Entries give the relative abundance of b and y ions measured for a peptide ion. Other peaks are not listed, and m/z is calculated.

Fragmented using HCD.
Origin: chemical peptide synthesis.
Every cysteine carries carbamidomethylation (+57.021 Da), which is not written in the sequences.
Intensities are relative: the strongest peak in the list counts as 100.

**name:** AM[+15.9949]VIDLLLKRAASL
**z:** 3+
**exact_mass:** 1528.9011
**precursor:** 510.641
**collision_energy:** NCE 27
1) 132.102 1% = y1
2) 219.080 29% = b2
3) 219.134 2% = y2
4) 318.148 7% = b3
5) 323.206 1% = y6 2+
6) 361.208 1% = y4
7) 379.748 2% = y7 2+
8) 431.232 1% = b4
9) 436.290 2% = y8 2+
10) 492.832 14% = y9 2+
11) 517.309 3% = y5
12) 546.259 1% = b5
13) 550.345 11% = y10 2+
14) 585.357 1% = b10 2+
15) 606.887 38% = y11 2+
16) 620.876 1% = b11 2+
17) 645.404 4% = y6
18) 656.422 100% = y12 2+
19) 659.343 1% = b6
20) 699.911 1% = b13 2+
21) 729.939 7% = y13 2+
22) 758.488 4% = y7
23) 772.427 1% = b7
24) 871.572 1% = y8
25) 984.656 1% = y9
26) 1099.683 2% = y10
27) 1212.767 1% = y11
END

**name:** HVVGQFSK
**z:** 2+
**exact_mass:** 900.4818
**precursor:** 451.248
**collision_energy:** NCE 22
1) 147.113 20% = y1
2) 234.145 12% = y2
3) 237.135 62% = b2
4) 336.203 3% = b3
5) 378.195 2% = b7 2+
6) 381.213 8% = y3
7) 521.283 6% = b5
8) 566.293 15% = y5
9) 665.362 100% = y6
10) 668.352 15% = b6
11) 755.383 13% = b7
12) 764.430 48% = y7
END

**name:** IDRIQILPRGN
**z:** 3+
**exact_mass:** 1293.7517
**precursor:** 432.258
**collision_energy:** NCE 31
1) 133.061 1% = y1
2) 222.122 3% = y4 2+
3) 229.118 1% = b2
4) 313.685 10% = b5 2+
5) 346.183 2% = y3
6) 370.227 1% = b6 2+
7) 385.219 7% = b3
8) 443.236 100% = y4
9) 498.303 7% = b4
10) 533.828 12% = y9 2+
11) 556.320 22% = y5
12) 591.341 65% = y10 2+
13) 626.362 50% = b5
14) 669.404 12% = y6
15) 739.446 38% = b6
16) 797.463 2% = y7
17) 852.530 1% = b7
18) 910.547 1% = y8
END